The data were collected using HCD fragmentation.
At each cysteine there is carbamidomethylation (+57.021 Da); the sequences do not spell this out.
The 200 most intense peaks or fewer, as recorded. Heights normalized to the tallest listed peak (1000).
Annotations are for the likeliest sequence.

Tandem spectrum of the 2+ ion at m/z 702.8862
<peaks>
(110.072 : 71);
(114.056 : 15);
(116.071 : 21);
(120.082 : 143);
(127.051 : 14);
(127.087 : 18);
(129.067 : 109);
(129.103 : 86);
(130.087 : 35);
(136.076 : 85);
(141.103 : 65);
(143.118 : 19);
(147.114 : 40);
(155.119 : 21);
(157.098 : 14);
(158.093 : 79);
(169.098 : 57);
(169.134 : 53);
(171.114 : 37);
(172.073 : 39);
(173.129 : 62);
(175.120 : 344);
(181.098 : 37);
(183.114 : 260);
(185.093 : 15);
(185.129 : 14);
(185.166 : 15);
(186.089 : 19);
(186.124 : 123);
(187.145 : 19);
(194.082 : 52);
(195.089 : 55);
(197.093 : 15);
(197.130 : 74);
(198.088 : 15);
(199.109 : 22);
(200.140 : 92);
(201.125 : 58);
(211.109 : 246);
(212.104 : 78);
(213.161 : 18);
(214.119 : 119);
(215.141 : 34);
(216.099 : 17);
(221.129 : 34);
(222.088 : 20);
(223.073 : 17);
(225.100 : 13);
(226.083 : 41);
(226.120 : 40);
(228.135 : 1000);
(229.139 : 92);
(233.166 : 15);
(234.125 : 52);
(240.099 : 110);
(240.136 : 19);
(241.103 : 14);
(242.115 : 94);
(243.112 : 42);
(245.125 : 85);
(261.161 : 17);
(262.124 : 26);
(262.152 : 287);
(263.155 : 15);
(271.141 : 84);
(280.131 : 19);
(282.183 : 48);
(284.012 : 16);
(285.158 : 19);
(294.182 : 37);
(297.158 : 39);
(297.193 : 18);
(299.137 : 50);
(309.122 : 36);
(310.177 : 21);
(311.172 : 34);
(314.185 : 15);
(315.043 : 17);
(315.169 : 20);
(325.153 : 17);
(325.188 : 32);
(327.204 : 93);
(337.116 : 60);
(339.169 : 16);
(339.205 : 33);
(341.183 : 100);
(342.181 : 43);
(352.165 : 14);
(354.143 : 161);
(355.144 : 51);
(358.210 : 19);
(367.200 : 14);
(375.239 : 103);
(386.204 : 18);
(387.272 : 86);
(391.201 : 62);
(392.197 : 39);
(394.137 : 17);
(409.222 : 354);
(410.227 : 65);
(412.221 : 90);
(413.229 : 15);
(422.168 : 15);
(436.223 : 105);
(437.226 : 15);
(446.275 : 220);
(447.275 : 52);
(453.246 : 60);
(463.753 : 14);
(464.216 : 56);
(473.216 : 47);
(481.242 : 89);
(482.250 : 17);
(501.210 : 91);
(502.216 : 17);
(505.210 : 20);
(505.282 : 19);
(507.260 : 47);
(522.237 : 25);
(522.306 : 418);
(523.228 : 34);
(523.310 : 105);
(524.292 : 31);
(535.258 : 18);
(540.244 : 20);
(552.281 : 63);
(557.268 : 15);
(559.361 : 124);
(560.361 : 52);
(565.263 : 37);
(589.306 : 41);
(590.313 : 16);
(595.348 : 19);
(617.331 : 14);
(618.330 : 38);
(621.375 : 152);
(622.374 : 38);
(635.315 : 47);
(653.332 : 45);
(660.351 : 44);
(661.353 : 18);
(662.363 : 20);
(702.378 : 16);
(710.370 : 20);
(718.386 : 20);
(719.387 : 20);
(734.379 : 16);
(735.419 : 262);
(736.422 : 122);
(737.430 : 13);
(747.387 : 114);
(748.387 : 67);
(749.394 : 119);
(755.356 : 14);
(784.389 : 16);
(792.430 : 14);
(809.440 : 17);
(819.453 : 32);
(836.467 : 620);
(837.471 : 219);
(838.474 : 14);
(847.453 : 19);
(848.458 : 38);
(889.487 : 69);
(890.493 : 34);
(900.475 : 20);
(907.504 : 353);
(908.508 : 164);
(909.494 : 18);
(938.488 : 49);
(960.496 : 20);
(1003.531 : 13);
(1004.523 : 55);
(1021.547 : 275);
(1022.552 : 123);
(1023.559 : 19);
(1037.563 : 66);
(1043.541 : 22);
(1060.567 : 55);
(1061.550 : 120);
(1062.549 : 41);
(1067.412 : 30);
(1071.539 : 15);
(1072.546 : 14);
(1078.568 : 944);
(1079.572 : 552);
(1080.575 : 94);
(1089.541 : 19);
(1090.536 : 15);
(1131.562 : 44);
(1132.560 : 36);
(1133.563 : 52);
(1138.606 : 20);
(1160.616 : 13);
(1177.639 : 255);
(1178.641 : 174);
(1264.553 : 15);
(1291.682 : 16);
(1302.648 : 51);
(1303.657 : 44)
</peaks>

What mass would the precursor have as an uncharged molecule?
M = (m/z − 1.00728) × 2 = 1403.758 Da.

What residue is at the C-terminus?
That is arginine (R).

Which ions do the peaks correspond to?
{"175.120": "y1", "262.152": "y2", "409.222": "y3", "522.306": "y4", "621.375": "y5", "735.419": "y6", "836.467": "y7", "907.504": "y8", "1021.547": "y9", "1078.568": "y10", "1177.639": "y11", "1291.682": "y12", "228.135": "b2", "327.204": "b3", "158.093": "y1-NH3", "245.125": "y2-NH3", "392.197": "y3-NH3", "505.282": "y4-NH3", "718.386": "y6-NH3", "889.487": "y8-H2O", "1003.531": "y9-H2O", "1004.523": "y9-NH3", "1060.567": "y10-H2O", "1061.550": "y10-NH3", "1160.616": "y11-NH3", "211.109": "b2-NH3", "310.177": "b3-NH3", "367.200": "b4-NH3", "481.242": "b5-NH3", "552.281": "b6-NH3", "653.332": "b7-NH3", "200.140": "a2", "129.103": "int. VG-CO", "157.098": "int. VG", "172.073": "int. GN", "185.166": "int. VI-CO", "186.089": "int. NA", "186.124": "int. NV-CO", "198.088": "int. TN-H2O", "213.161": "int. VI", "214.119": "int. NV", "216.099": "int. TN", "233.166": "int. IF-CO", "243.112": "int. GNA", "261.161": "int. IF", "271.141": "int. NVG", "297.158": "int. TNV-H2O", "315.169": "int. TNV", "342.181": "int. VGNA", "386.204": "int. ATNV", "120.082": "immonium F", "229.139": "b2 M+1", "263.155": "y2 M+1", "410.227": "y3 M+1", "482.250": "b5-NH3 M+1", "523.310": "y4 M+1", "622.374": "y5 M+1", "736.422": "y6 M+1", "737.430": "y6 M+2", "837.471": "y7 M+1", "838.474": "y7 M+2", "890.493": "y8-H2O M+1", "908.508": "y8 M+1", "1022.552": "y9 M+1", "1023.559": "y9 M+2", "1062.549": "y10-NH3 M+1", "1079.572": "y10 M+1", "1080.575": "y10 M+2", "1178.641": "y11 M+1"}

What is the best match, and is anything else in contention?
{"LNVGNATNVIFSR": "high, 99%"}